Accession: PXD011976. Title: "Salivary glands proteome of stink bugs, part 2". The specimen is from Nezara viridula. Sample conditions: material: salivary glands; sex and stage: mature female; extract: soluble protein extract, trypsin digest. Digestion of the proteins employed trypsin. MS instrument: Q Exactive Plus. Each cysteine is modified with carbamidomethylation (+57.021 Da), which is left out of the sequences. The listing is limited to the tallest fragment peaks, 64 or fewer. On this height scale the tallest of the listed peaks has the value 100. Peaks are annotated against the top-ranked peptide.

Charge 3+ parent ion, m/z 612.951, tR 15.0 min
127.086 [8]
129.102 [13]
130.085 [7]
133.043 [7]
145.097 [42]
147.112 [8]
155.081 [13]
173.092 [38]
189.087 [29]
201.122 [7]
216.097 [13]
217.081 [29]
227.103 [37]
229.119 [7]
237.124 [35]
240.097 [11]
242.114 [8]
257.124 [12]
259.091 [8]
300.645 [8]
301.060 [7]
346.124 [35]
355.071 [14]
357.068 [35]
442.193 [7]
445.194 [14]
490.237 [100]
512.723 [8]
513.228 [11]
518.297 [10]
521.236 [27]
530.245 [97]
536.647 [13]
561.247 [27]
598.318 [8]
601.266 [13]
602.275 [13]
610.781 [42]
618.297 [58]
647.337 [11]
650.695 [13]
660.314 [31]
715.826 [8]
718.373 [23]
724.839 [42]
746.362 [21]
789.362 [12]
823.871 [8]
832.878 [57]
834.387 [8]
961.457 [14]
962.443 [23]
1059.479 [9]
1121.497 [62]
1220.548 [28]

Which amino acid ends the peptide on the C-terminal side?
The residue is lysine (K).

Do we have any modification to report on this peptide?
No, nothing to report.

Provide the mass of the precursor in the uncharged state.
In daltons, 1835.831, from (m/z − 1.00728) × 3.

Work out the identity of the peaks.
y1-H2O	129.102
y1-NH3	130.085
Imm-C(cam)	133.043
a2	145.097
y1	147.112
b2-H2O	155.081
b2	173.092
int TS	189.087
int EV-CO	201.122
int SE	217.081
int EV	229.119
b3-H2O	242.114
int EE	259.091
int SEE	346.124
int SEEV	445.194
y4	518.297
y9^2+	561.247
y10-NH3^2+	602.275
y10^2+	610.781
y5	647.337
y11^2+	660.314
y12-H2O^2+	715.826
y6	718.373
y12^2+	724.839
y13^2+	789.362
y14-H2O^2+	823.871
y14^2+	832.878
y8	961.457
y9	1121.497
y10	1220.548

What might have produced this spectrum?
ATSEEVVCNEAEENKK
Confidence: 0.90
Also possible: none

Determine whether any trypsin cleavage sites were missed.
Yes, 1; the enzyme did not cut after K15.

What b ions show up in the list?
b2.